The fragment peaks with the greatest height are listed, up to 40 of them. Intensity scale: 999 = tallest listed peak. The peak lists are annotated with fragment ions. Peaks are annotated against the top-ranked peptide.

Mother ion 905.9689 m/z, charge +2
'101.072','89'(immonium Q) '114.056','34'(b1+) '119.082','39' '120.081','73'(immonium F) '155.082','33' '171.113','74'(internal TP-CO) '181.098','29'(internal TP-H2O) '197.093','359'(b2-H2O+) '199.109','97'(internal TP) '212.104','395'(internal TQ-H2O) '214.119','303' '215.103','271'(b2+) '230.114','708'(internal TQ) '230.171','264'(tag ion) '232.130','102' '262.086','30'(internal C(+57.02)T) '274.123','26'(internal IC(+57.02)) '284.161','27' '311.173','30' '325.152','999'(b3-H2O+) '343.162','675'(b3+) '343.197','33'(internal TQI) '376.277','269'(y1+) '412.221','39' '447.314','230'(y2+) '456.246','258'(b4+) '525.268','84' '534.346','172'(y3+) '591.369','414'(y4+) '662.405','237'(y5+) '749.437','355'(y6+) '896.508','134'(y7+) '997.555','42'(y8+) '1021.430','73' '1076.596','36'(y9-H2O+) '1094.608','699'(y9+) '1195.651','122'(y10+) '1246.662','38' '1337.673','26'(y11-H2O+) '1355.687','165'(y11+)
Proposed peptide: (+42.01)-ATQIC(+57.02)TPTFSAGSAK(+229.16) [99%]
PTMs: acetylation on the N-terminus, carbamidomethylation on C5 and a TMT 6/10/11-plex tag on K15
Formula: C75[13C]4H128N19[15N]O26S
Theoretical neutral mass: 1809.9134 Da
Precursor error: +5.4 ppm
Explained intensity: 91%
Bonds covered: 14 of 14
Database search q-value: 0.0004
Protein match: Keratin, type I cuticular Ha6 (Krt36, B1AQ75)
Observed mass: 1809.923 Da
Residues whose order the peaks leave open: none

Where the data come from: The biological source of the sample is Mus musculus. Sample details: material: pancreatic islets; extract: acyl-RAC palmitoylated protein enrichment. Enzyme used for proteolysis: trypsin. The instrument in this experiment was Q Exactive HF.